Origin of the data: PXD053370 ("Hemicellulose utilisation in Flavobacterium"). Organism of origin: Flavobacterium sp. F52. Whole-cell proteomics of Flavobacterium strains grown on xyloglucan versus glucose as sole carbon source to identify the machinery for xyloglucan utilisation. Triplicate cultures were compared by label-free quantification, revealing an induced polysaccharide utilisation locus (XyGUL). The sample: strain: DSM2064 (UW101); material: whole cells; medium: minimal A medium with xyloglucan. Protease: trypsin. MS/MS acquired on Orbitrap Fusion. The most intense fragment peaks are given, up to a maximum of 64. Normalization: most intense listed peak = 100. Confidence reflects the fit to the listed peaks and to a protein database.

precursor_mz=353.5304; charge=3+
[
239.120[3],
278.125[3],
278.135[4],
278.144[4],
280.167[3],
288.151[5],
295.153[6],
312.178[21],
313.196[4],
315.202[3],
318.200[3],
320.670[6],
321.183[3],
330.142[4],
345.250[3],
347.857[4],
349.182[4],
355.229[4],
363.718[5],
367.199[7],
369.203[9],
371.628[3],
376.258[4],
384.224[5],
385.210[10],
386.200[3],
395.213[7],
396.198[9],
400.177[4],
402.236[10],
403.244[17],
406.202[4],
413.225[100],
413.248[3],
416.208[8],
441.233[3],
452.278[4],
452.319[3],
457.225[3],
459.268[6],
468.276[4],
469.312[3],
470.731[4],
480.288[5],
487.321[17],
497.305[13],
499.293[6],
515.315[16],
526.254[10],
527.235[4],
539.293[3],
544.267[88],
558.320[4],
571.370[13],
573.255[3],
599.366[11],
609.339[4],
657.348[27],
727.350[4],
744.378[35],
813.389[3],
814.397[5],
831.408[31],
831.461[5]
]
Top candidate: KVSSLMTHR (secure, 99%)
Modifications: none
Molecular formula: C44H79N15O13S
Calculated mass: 1057.5702 Da
Mass error: -0.8 ppm
Bond coverage: 6 of 8
Neutral mass: 1057.569 Da
Labelled peaks: y2-NH3 (295.153), y2 (312.178), b3 (315.202), y5-NH3 2+ (320.670), precursor-NH3 3+ (347.857), b4-H2O (384.224), b4-NH3 (385.210), y3-H2O (395.213), y3-NH3 (396.198), b4 (402.236), y3 (413.225), y7 2+ (416.208), y8-NH3 2+ (457.225), a5 (487.321), b5-H2O (497.305), b5 (515.315), y4-H2O (526.254), y4-NH3 (527.235), y4 (544.267), y5 (657.348), y6-NH3 (727.350), y6 (744.378), y7-H2O (813.389), y7-NH3 (814.397), y7 (831.408)